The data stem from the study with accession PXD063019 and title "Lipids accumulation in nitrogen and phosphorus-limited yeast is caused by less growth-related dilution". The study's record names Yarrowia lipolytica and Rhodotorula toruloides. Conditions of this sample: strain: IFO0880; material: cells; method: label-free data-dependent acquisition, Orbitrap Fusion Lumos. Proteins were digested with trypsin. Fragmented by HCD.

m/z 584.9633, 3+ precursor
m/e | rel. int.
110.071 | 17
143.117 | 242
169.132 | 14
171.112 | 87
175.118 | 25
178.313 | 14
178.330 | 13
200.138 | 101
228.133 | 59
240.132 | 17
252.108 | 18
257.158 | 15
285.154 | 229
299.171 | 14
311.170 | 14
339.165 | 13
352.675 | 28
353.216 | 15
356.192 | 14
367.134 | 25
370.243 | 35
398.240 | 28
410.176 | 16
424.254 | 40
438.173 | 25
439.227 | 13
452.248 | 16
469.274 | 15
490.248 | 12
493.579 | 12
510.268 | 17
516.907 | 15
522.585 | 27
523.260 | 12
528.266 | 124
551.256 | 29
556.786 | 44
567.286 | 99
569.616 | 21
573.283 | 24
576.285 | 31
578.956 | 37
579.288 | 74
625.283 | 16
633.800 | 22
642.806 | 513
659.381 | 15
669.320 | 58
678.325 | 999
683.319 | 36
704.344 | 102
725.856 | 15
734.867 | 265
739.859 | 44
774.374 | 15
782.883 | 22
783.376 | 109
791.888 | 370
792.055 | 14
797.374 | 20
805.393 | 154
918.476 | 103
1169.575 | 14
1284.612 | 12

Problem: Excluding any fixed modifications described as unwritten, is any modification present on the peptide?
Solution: No, none to report.

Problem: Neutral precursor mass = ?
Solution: The m/z less the proton mass (1.00728), all multiplied by 3, is 1751.868 Da.

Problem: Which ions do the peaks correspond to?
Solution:
| m/z | ion |
|---|---|
| 110.071 | imm. H |
| 143.117 | a2 |
| 171.112 | b2 |
| 175.118 | y1 |
| 200.138 | int(LN-CO) |
| 228.133 | int(LN) |
| 252.108 | int(GGH) |
| 257.158 | a3 |
| 285.154 | b3 |
| 299.171 | int(NLA) |
| 352.675 | y6^2+ |
| 367.134 | int(DGGH) |
| 370.243 | a4 |
| 398.240 | b4 |
| 439.227 | y3 |
| 452.248 | b5-NH3 |
| 469.274 | b5 |
| 490.248 | y14^3+ |
| 510.268 | y4 |
| 528.266 | y9^2+ |
| 556.786 | y10^2+ |
| 567.286 | y5 |
| 576.285 | y11-H2O^2+ |
| 578.956 | parent-H2O^3+ |
| 579.288 | parent-NH3^3+ |
| 633.800 | y12-H2O^2+ |
| 642.806 | y12^2+ |
| 669.320 | y13-H2O^2+ |
| 678.325 | y13^2+ |
| 704.344 | y6 |
| 725.856 | y14-H2O^2+ |
| 734.867 | y14^2+ |
| 782.883 | y15-H2O^2+ |
| 783.376 | y15-NH3^2+ |
| 791.888 | y15^2+ |
| 805.393 | y7 |
| 918.476 | y8 |
| 1169.575 | y11 |
| 1284.612 | y12 |

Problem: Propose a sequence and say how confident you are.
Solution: GLNLADGGHLTHGAYTR, confident, 99%